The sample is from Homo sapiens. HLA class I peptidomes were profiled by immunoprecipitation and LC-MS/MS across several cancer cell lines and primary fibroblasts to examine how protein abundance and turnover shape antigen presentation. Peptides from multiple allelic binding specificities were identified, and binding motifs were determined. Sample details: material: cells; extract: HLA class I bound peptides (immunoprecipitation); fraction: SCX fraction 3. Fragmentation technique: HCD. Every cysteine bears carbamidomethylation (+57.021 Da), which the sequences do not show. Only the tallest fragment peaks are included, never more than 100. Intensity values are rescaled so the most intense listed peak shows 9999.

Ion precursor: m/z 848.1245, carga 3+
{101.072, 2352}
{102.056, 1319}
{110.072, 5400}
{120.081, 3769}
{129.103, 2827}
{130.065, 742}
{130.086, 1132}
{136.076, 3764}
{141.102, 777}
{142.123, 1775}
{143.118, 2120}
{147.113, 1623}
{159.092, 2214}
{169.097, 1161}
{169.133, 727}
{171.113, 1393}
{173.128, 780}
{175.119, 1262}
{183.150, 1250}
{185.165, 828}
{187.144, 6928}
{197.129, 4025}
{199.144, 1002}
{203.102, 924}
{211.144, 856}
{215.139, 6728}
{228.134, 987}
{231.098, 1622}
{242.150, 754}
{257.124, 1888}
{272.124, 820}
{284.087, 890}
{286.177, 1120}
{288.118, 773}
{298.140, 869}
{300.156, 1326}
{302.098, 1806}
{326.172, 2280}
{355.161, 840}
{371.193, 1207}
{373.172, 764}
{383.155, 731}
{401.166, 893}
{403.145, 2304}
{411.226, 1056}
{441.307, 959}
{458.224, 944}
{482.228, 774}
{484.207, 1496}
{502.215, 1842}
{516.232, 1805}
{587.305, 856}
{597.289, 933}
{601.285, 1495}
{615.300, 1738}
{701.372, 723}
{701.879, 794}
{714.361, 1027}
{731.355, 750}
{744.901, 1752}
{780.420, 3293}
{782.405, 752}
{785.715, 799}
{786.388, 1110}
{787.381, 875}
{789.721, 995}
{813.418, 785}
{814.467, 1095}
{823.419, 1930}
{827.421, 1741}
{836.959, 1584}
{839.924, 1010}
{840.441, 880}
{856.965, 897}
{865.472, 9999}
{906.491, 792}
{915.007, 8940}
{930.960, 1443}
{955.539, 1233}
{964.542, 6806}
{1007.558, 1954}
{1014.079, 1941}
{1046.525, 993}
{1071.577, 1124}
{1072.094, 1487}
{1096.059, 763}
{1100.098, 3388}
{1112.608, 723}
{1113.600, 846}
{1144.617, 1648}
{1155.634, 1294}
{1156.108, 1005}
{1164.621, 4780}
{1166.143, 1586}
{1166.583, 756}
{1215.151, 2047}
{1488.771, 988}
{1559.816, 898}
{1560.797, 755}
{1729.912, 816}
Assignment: ITEGDVVVGIASSGLHSNGFSLVRK
Confidence in the match: 0.99
Formula: C111H184N32O36
Intensity explained: 67%
From protein: Trifunctional purine biosynthetic protein adenosine-3 (GART, P22102)
Location: 605-629
Residues whose order the peaks leave open: S13-L15, S17-R24
What each peak is: imm(E) = 102.056, imm(H) = 110.072, imm(F) = 120.081, y1-H2O = 129.103, y1-NH3 = 130.086, int. GI-CO = 143.118, y1 = 147.113, int. GI = 171.113, a2 = 187.144, b2-H2O = 197.129, int. VV = 199.144, int. TE-CO = 203.102, b2 = 215.139, int. TE = 231.098, int. GIA = 242.150, int. GDV = 272.124, int. EGD-H2O = 284.087, int. TEG = 288.118, int. EGD = 302.098, b3-H2O = 326.172, int. GDVV = 371.193, int. EGDV = 401.166, int. TEGD = 403.145, b5 = 516.232, a6 = 587.305, b6-H2O = 597.289, b6 = 615.300, y13++ = 701.372, y13++ isotope = 701.879, b7 = 714.361, y14++ = 744.901, y15++ = 780.420, y16++ = 836.959, y17-NH3++ = 856.965, y17++ = 865.472, y18-NH3++ = 906.491, y18++ = 915.007, y19-H2O++ = 955.539, y19++ = 964.542, y9 = 1007.558, y20++ = 1014.079, y21++ = 1071.577, y22++ = 1100.098, y10 = 1144.617, y23-H2O++ = 1155.634, y23-NH3++ = 1156.108, y23++ = 1164.621, y24++ = 1215.151, y14 = 1488.771, y15 = 1559.816, y17 = 1729.912